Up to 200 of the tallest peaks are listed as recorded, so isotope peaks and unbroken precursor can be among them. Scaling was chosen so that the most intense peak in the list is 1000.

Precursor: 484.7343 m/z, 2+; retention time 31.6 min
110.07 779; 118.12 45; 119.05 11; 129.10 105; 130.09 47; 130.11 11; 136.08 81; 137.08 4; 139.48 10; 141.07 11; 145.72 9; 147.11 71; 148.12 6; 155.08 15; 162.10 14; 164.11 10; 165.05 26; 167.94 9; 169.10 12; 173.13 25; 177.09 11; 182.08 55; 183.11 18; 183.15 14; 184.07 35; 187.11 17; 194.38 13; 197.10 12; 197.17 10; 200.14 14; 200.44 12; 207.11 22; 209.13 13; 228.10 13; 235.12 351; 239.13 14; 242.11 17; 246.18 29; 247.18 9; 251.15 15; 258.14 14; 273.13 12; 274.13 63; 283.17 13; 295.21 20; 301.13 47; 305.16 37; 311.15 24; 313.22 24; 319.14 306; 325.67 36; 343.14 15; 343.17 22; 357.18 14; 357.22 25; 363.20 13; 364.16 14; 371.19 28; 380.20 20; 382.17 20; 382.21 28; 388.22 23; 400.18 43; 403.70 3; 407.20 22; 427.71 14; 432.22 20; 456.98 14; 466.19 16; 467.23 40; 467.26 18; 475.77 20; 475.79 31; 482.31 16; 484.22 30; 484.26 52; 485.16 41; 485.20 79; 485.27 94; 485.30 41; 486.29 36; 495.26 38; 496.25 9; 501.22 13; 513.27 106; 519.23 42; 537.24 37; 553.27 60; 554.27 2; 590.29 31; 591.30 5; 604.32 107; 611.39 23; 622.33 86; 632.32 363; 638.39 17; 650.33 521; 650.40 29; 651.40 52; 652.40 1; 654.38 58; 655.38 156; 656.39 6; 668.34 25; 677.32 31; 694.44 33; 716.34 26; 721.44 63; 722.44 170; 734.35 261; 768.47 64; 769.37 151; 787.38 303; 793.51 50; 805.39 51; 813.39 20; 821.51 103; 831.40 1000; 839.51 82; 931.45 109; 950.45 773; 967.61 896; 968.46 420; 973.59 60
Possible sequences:
- HPGSSALHY	confident
Modifications: none; Elemental formula: C43H61N13O13; Error: +3.0 ppm; Intensity explained: 53%; Bonds covered: 7 of 8; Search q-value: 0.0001; From protein: Branched-chain-amino-acid aminotransferase, cytosolic (BCAT1, P54687); Species: Homo sapiens; Neutral mass: 967.454 Da; Order not shown by the fragments: S5-A6
Explained peaks:
831.40 y8
110.07 imm(H)
650.33 b7
968.46 parent
632.32 b7-H2O
235.12 b2
319.14 y2
787.38 b8
734.35 y7
769.37 b8-H2O
513.27 internal PGSSAL
622.33 a7
136.08 imm(Y)
274.13 b3-H2O
182.08 y1
301.13 y2-H2O
400.18 internal PGSSA
519.23 b6-H2O
537.24 b6
325.67 b7++
677.32 y6
590.29 y5
716.34 y7-H2O
407.20 y8-H2O++
813.39 y8-H2O
432.22 y3
242.11 internal PGS
251.15 internal LH
155.08 internal PG
591.30 y5 isotope
137.08 imm(Y) isotope

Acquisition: The sample was obtained from Homo sapiens. The workflow contained no protease digestion step. For these measurements the instrument was Orbitrap Ascend.